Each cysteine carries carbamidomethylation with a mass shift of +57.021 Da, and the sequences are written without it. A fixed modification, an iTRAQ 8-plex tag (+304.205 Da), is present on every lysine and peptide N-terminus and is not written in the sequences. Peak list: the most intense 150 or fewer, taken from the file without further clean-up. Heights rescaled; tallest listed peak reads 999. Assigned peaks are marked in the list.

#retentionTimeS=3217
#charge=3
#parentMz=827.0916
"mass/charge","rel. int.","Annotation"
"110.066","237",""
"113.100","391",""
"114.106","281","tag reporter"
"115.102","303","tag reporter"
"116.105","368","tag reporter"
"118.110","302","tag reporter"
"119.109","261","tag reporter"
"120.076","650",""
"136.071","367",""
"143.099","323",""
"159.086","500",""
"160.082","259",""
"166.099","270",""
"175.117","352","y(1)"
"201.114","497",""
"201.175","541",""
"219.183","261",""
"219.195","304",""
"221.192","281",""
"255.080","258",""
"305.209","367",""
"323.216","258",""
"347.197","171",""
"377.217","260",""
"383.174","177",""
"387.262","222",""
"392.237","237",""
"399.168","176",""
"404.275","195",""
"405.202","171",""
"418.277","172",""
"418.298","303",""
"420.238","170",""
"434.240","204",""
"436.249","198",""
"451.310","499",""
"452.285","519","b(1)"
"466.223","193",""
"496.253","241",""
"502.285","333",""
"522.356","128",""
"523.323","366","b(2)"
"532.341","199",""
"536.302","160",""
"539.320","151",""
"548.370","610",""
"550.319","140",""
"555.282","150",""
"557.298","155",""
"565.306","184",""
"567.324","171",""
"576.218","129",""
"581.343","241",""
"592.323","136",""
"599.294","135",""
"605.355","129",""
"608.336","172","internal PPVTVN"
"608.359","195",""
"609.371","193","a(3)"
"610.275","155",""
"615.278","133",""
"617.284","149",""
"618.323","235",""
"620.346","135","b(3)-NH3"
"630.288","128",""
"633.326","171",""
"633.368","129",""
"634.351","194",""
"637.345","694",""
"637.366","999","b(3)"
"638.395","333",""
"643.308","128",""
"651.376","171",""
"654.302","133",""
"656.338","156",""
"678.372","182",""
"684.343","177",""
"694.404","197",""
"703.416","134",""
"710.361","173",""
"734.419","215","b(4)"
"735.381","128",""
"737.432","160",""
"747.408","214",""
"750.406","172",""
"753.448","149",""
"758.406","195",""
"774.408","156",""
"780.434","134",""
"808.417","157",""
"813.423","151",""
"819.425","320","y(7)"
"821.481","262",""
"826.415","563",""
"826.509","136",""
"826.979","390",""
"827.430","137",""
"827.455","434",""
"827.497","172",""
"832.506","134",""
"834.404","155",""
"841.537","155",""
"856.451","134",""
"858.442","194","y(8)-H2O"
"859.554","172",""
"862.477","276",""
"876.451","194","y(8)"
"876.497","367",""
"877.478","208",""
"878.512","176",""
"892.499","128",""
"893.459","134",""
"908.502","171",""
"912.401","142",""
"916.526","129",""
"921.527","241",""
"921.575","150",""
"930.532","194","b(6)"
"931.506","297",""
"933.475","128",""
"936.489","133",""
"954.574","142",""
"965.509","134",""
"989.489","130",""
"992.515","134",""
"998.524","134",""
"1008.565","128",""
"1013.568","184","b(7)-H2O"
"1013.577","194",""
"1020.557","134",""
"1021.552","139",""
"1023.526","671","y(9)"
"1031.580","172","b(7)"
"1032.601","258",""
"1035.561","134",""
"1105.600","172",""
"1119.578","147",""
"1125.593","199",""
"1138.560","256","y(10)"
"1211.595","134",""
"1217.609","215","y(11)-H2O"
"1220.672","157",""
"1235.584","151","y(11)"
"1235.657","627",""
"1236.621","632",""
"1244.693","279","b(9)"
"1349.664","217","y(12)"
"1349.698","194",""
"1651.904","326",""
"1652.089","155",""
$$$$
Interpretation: FANPPVTVNPDFGSVMDVLR
Confidence: 99%
Elemental formula: C105[13C]7H175N28[15N]O32S
Calculated mass: 2478.2884 Da
Precursor mass error: -14.3 ppm
Intensity explained: 21%
Bonds covered: 13 of 19
Stretches of unproven order: P5-V6, S14-L19

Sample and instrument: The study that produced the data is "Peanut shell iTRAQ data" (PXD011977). The sample originates from Arachis hypogaea. Digestion enzyme: trypsin. The experiment used TripleTOF 5600 as its mass spectrometer.